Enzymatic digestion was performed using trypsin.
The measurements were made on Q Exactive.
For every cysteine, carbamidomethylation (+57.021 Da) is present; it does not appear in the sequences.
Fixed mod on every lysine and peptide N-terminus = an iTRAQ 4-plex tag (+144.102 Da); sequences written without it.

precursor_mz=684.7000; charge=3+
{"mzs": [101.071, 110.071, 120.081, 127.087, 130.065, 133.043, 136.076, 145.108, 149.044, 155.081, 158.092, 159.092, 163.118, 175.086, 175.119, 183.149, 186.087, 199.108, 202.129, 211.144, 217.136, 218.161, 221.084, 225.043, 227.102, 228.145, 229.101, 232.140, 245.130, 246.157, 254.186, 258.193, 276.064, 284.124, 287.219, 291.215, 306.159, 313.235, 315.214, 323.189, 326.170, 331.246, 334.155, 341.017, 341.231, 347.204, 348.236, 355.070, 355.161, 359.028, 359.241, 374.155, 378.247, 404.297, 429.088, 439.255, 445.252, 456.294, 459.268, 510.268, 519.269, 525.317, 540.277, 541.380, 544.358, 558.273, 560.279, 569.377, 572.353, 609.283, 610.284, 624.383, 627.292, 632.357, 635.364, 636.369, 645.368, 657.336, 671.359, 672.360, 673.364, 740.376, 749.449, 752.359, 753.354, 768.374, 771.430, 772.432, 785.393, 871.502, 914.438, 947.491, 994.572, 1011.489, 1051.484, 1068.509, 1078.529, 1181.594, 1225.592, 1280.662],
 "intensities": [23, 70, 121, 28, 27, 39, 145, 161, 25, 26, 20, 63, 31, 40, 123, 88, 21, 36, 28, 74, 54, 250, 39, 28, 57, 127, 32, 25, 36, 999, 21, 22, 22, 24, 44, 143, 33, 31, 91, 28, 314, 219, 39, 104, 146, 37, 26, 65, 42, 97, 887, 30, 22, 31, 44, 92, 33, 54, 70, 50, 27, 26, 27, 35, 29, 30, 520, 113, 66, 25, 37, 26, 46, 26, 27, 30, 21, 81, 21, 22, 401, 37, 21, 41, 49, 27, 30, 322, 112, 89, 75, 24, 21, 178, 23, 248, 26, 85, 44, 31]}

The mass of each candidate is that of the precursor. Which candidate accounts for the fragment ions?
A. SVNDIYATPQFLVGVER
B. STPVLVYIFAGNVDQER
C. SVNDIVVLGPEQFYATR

C, namely SVNDIVVLGPEQFYATR.

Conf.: 0.99
Fragment matches: 175.119 [y1] | 347.204 [y3] | 510.268 [y4] | 657.336 [y5] | 785.393 [y6] | 914.438 [y7] | 1011.489 [y8] | 1068.509 [y9] | 1181.594 [y10] | 1280.662 [y11] | 232.140 [b1] | 445.252 [b3] | 560.279 [b4] | 673.364 [b5] | 772.432 [b6] | 871.502 [b7] | 158.092 [y1-17] | 768.374 [y6-17] | 1051.484 [y9-17] | 645.368 [a5] | 284.124 [internal GPE] | 355.161 [internal PEQ] | 101.071 [imm(Q)] | 120.081 [imm(F)] | 136.076 [imm(Y)] | 145.108 [cleaved tag]